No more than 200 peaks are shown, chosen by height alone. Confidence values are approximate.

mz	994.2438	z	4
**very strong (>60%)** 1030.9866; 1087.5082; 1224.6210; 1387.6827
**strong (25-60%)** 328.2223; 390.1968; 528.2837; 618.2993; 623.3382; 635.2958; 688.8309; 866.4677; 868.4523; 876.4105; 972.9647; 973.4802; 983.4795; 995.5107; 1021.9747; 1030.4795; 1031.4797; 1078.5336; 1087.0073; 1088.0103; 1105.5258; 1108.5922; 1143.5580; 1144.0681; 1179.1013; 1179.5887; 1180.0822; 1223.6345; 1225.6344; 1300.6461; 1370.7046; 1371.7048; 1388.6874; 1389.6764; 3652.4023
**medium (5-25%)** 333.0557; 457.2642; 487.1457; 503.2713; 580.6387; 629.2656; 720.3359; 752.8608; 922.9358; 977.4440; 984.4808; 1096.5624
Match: TIIETTGC[+57.0215]TQAQAEIALLDTDNNLYGAIDHILDAGDK [90%]
Formula: C169H273N45O63S
Theoretical neutral mass: 3972.9263 Da
Bonds covered: 13 of 36
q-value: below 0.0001
Order taken from the database: T1-I3, T5-C8, T9-Q10, A11-A16, T20-L24, G26-A27, H30-D33, A34-K37
Peak annotations:
- 328.2223: b3
- 390.1968: y4
- 457.2642: b4
- 868.4523: y8
- 876.4105: b8
- 972.9647: y18²⁺
- 983.4795: y9
- 984.4808: y9 M+1
- 1021.9747: y19-NH3²⁺
- 1030.4795: y19²⁺
- 1030.9866: y19²⁺ M+1
- 1031.4797: y19²⁺ M+2
- 1087.5082: b10-H2O
- 1096.5624: y10
- 1105.5258: b10
- 1143.5580: y21²⁺
- 1144.0681: y21²⁺ M+1
- 1224.6210: y12
- 1225.6344: y12 M+1
- 1387.6827: y13
- 1388.6874: y13 M+1

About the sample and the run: The proteins underwent trypsin digestion. Fragmentation | HCD.